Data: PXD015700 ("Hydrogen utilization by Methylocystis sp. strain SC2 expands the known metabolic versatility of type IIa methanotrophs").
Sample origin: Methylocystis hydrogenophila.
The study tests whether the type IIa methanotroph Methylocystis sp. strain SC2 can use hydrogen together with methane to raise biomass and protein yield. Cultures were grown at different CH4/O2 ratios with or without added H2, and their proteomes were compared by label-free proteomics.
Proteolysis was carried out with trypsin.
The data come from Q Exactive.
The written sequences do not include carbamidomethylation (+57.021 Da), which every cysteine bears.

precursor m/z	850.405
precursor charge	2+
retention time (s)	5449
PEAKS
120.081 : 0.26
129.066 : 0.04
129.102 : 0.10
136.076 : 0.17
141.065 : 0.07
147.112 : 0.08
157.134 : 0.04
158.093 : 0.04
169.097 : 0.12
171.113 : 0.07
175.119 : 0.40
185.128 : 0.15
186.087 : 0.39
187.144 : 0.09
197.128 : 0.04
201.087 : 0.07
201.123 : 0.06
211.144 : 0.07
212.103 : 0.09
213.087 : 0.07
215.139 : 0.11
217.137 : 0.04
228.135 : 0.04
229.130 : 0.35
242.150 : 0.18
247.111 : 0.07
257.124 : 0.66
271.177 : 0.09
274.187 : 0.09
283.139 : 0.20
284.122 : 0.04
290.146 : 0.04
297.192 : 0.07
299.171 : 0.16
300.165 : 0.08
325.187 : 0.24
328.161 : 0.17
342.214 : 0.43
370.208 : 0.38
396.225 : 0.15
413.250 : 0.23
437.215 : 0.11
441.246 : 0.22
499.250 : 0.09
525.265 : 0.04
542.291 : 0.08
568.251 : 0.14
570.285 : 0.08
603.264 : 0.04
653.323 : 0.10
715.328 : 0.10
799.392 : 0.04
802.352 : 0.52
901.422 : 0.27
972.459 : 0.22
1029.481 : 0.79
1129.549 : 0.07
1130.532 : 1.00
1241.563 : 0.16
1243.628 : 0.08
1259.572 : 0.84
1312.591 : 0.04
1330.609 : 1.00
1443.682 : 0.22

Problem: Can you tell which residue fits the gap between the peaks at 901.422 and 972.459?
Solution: The spacing of 71.037 matches alanine (A), whose residue mass is 71.037.

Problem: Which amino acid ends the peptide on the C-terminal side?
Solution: That is arginine (R).

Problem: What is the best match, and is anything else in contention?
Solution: {"AGGALAETGAVSFMFDR": 0.99}

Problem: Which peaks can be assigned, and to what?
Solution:
y1: 175.119
y2: 290.146
y3: 437.215
y4: 568.251
y5: 715.328
y6: 802.352
y7: 901.422
y8: 972.459
y9: 1029.481
y10: 1130.532
y11: 1259.572
y12: 1330.609
y13: 1443.682
b2: 129.066
b3: 186.087
b4: 257.124
b5: 370.208
b6: 441.246
b7: 570.285
b10: 799.392
y11-H2O: 1241.563
y12-H2O: 1312.591
b8-H2O: 653.323
a3: 158.093
a4: 229.130
a5: 342.214
a6: 413.250
a7: 542.291
internal AL-CO: 157.134
internal AV: 171.113
internal AL: 185.128
internal AE: 201.087
internal GAV: 228.135
internal GAL: 242.150
internal GGAL: 299.171
imm. F: 120.081